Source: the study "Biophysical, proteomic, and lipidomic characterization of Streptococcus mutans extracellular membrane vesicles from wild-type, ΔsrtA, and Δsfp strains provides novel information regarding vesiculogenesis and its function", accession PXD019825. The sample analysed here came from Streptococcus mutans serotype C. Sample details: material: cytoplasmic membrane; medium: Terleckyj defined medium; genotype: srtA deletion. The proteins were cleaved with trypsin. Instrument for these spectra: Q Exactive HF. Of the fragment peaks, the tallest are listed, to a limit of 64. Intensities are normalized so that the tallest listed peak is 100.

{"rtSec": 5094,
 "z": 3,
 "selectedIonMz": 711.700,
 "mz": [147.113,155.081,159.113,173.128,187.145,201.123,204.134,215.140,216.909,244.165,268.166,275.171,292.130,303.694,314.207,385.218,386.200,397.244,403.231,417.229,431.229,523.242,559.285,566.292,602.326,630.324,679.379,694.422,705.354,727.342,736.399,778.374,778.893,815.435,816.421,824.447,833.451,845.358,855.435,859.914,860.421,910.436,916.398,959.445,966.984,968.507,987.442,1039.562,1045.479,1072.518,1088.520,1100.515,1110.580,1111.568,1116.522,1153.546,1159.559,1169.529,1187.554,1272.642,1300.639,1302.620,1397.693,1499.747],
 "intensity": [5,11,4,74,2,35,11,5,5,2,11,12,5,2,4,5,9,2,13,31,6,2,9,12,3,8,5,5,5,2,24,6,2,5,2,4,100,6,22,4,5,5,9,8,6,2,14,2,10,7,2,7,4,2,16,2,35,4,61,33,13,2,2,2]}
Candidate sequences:
1) TVLTYGTGTEAAIPGLYQAGK with a sodium ion in place of a proton (+21.982 Da) (unlocalised): highly likely
Taxon: Streptococcus mutans
Observed mass: 2132.078 Da
Fragment ions:
y1: 147.113
PG internal: 155.081
a2: 173.128
LT-CO internal: 187.145
b2: 201.123
y2: 204.134
LT internal: 215.140
IPG internal: 268.166
y3: 275.171
YQ internal: 292.130
b3: 314.207
y4-H2O: 385.218
y4-NH3: 386.200
b4-H2O: 397.244
y4: 403.231
y8++: 417.229
PGLY internal: 431.229
PGLYQ internal: 559.285
y5: 566.292
PGLYQA internal: 630.324
y6: 679.379
y8-NH3: 816.421
y8: 833.451
y17++: 859.914
y17++ iso1: 860.421
y18++: 910.436
y19++: 966.984
b10: 1045.479
a11: 1088.520
b11: 1116.522
a12: 1159.559
b12: 1187.554
a13: 1272.642
b13: 1300.639
b14: 1397.693